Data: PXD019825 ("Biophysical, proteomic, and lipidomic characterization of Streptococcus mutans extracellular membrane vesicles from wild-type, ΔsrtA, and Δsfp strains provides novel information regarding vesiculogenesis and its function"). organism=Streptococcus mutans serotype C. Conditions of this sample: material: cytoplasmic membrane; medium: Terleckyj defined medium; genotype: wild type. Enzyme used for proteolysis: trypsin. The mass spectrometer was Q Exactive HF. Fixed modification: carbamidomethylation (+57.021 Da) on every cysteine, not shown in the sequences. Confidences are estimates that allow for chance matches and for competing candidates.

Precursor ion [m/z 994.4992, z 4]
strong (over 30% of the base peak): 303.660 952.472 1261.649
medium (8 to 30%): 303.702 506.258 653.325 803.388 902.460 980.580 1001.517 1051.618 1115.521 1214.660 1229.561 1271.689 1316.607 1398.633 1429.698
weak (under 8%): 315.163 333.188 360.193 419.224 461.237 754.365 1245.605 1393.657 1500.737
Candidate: SPGSSIKPLLAYGPAIDQGLMGSSSMLSNYPTTFSSGQK
How sure: 90%
Calculated mass: 3973.9442 Da | Mass error: +5.9 ppm | Taxon: Streptococcus mutans | Stretches of unproven order: S1-L10, P14-M26, P31-T32, S36-K39
Labelled peaks: 419.224: y4; 506.258: y5; 653.325: y6; 754.365: y7; 952.472: y9; 1115.521: y10; 1229.561: y11; 1316.607: y12; 1429.698: y13; 980.580: b10; 1051.618: b11; 1214.660: b12; 1271.689: b13; 315.163: y3-17